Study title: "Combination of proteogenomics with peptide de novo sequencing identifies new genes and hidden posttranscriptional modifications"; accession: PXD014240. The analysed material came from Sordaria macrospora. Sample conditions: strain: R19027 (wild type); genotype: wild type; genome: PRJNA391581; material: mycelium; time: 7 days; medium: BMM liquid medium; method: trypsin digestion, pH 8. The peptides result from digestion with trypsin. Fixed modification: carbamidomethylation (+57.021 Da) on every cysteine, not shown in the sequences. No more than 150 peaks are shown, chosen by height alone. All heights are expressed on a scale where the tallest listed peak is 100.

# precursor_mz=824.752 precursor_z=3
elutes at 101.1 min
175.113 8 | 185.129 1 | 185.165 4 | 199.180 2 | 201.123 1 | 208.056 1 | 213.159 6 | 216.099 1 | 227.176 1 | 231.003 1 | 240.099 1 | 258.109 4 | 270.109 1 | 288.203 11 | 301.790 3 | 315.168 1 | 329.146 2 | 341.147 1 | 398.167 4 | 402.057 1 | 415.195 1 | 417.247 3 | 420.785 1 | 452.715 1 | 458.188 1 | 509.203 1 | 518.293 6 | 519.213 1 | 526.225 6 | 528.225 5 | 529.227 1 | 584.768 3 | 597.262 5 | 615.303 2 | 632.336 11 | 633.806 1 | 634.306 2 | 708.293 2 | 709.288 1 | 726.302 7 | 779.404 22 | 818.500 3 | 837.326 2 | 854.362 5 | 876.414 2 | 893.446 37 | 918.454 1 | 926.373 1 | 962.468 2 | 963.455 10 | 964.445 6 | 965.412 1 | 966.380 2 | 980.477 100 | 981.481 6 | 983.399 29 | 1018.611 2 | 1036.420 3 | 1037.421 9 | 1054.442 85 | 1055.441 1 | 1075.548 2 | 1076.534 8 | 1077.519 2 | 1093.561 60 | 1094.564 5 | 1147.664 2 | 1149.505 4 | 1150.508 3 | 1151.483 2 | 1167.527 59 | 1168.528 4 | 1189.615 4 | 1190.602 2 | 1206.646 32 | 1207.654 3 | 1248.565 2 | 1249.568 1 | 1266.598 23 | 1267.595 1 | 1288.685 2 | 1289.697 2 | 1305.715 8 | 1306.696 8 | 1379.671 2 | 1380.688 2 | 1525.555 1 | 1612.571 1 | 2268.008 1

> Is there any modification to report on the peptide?
No modifications to list.

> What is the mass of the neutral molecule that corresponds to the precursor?
Neutral mass: 2471.234 Da; formula: (m/z − 1.00728) × 3.

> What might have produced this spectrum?
* GPDQQAEQEAIVLLSNFNTEIR	high

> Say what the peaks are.
980.477 is y(8) | 1054.442 is b(10) | 1093.561 is y(9) | 1167.527 is b(11) | 893.446 is y(7) | 1206.646 is y(10) | 983.399 is b(9) | 1266.598 is b(12) | 779.404 is y(6) | 632.336 is y(5) | 288.203 is y(2) | 963.455 is y(8)-17 | 1037.421 is b(10)-17 | 1305.715 is y(11) | 1076.534 is y(9)-17 | 726.302 is b(7) | 981.481 is y(8)+i | 518.293 is y(4) | 526.225 is b(5) | 213.159 is IV internal | 854.362 is b(8) | 597.262 is b(6) | 1094.564 is y(9)+i | 1189.615 is y(10)-17 | 185.165 is IV-28 internal | 398.167 is b(4) | 258.109 is EQ internal | 1168.528 is b(11)+i | 1207.654 is y(10)+i | 417.247 is y(3) | 1289.697 is y(11)-17+i | 708.293 is b(7)-18 | 199.180 is LL-28 internal | 1075.548 is y(9)-18 | 876.414 is y(7)-17 | 329.146 is QAE internal | 966.380 is b(9)-17 | 1288.685 is y(11)-17 | 615.303 is y(5)-17 | 962.468 is y(8)-18 | 1379.671 is b(13) | 341.147 is PDQ internal | 458.188 is AEQE internal | 509.203 is b(5)-17 | 240.099 is EQ-18 internal | 270.109 is b(3) | 227.176 is LL internal | 201.123 is LS internal | 1055.441 is b(10)+i | 185.129 is AI internal | 315.168 is LSN internal | 216.099 is NT internal | 1267.595 is b(12)+i

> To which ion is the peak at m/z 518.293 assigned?
The peak at m/z 518.293 is assigned to y(4), which represents the last 4 residues (TEIR), charge 1+.

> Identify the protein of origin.
MON2 protein (SMACR_03354, A0A8S8ZKV0), residues 721 to 742.